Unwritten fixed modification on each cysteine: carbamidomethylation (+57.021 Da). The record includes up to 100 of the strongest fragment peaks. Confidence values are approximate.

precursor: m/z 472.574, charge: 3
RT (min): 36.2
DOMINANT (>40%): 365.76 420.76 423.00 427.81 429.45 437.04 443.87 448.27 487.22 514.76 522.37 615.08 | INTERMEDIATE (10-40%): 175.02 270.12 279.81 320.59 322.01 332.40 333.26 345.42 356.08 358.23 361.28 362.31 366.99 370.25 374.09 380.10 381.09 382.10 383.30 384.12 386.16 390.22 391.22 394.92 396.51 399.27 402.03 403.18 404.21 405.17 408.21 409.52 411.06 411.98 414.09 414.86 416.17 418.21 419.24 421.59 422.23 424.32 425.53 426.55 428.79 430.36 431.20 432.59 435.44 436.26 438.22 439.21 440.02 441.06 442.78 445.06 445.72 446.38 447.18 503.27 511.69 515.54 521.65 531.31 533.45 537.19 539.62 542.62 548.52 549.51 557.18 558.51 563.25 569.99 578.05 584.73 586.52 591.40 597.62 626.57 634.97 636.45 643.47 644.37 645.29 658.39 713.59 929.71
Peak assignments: 420.76 b9-H2O^2+; 487.22 y5; 386.16 b8^2+; 658.39 b7; 645.29 y7; 333.26 y3; 390.22 y4; 175.02 y1
Match: QLGCGAALSAPGSAR
Estimated confidence: 90%
Modified residues: only the fixed ones | Molecular formula: C57H98N20O20S | Theoretical neutral mass: 1414.6987 Da | Share of listed intensity explained: 12% | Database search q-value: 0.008 | Precursor neutral mass: 1414.700 Da | Residues whose order the peaks leave open: Q1-A7, S9-A10, S13-A14

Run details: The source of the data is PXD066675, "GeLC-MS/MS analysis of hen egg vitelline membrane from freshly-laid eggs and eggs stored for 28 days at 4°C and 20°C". The sample was sourced from Gallus gallus. Experimental condition: strain: Lohmann Tradition laying hens; material: egg vitelline membrane; time: 28 days storage; treatment: storage at 4 °C. The proteins were cleaved with trypsin. MS used: LTQ Orbitrap Velos. Fragment masses are of low resolution, good to about 0.5 m/z.